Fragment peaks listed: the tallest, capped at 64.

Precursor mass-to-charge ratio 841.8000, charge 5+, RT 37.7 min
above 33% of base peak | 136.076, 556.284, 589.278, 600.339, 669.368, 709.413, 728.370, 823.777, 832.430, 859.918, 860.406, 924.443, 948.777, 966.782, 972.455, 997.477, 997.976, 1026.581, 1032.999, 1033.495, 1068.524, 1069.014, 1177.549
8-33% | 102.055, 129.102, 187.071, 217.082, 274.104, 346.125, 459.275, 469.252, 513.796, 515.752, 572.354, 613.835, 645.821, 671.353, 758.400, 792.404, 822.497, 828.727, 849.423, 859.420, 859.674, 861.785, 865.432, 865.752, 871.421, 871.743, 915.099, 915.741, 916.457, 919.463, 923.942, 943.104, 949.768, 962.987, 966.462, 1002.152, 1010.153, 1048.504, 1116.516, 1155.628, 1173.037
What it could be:
1. RSPQSLYSEEIATMEGGHEELYNQNDAEGFIHLNGLR (0.99)
Modifications: none
Precursor mass error: +1.9 ppm
Intensity explained: 52%
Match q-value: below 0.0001
Source protein: Argininosuccinate synthase (argG, B2UP27)
Taxon: Akkermansia muciniphila
Precursor neutral mass: 4203.964 Da
Residues the ladder does not order: R1-Q4, E15-E20, G29-F30, N34-R37
Marked peaks: imm. E 102.055, imm. Y 136.076, internal-EG 187.071, internal-SE 217.082, internal-SEE 346.125, y4 459.275, b4 469.252, y9 2+ 513.796, b9-H2O 2+ 515.752, b5 556.284, y5 572.354, b10 2+ 589.278, y11 2+ 613.835, b11 2+ 645.821, b6 669.368, y12 2+ 671.353, y6 709.413, y13 2+ 728.370, y14 2+ 792.404, y7 822.497, b7 832.430, y15 2+ 849.423, y23 3+ 871.421, y24 3+ 915.099, b8 919.463, y25 3+ 948.777, y26 3+ 972.455, y27 3+ 1010.153, y9 1026.581, b9 1048.504, b20 2+ 1116.516, y10 1155.628, b21 2+ 1173.037, b10 1177.549

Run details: Origin (species): Akkermansia muciniphila ATCC BAA-835. Sample conditions: strain: MucT (ATCC BAA-835); material: cells; medium: basal medium; treatment: vehicle control; time: 21 h. The proteins were cleaved with trypsin. MS instrument: Orbitrap Exploris 480 | fragmentation: HCD.